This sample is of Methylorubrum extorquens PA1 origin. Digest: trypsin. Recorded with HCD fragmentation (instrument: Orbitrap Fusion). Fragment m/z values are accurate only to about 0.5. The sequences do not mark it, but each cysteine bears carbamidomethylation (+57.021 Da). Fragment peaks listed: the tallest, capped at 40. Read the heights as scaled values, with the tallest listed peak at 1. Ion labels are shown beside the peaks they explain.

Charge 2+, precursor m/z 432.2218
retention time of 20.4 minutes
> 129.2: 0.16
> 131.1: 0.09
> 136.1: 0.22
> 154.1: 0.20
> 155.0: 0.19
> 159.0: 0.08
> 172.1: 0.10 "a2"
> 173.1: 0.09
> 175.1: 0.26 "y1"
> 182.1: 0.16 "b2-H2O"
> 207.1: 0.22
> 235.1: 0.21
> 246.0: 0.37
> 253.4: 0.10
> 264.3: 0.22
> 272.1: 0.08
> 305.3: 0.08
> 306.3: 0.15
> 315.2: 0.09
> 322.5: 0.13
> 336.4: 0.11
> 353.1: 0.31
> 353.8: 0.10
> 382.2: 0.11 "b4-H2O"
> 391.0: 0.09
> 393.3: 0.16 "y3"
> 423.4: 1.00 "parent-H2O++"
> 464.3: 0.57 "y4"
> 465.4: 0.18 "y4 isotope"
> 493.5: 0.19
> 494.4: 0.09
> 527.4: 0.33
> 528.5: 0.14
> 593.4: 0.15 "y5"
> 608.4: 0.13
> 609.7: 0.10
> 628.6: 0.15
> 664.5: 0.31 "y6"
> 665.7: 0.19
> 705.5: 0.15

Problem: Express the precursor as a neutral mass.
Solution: It is 862.429 Da, since (m/z − 1.00728) × 2 gives that value.

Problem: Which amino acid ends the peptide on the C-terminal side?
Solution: R, that is, arginine.

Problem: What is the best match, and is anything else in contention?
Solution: QAAEAAFR
ID confidence: very strong, 99%

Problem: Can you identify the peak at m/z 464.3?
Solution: m/z 464.3 is assigned as y4, that is, the last 4 residues (AAFR), charge 1+.

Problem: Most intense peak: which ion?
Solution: m/z 423.4 is assigned as parent-H2O++, that is, the whole peptide after loss of water.

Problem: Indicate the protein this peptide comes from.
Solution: BrnA antitoxin of type II toxin-antitoxin system (TK0001_1921, A0A2N9AML8), residues 14 to 21; number of other genes with the same peptide: 1.